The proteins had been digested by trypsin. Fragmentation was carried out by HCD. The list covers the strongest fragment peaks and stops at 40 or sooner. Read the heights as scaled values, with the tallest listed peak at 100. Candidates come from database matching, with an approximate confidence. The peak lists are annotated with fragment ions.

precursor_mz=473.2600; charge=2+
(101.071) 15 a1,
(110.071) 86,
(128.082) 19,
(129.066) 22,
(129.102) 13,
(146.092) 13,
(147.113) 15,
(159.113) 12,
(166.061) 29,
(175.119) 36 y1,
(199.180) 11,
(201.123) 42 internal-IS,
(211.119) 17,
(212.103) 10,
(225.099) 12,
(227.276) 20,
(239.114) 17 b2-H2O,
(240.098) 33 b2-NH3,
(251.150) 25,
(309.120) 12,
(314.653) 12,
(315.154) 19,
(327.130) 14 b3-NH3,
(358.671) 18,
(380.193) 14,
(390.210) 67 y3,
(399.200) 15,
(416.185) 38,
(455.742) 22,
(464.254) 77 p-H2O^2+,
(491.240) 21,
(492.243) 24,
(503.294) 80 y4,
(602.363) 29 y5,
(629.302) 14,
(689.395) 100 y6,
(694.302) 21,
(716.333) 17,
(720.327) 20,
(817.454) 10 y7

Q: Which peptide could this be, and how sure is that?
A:
#1 QQSVISQR | 99%

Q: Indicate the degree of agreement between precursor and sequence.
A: Theory gives m/z 473.2592; the error is then +1.6 ppm.

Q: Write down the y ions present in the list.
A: y1, y3, y4, y5, y6 and y7.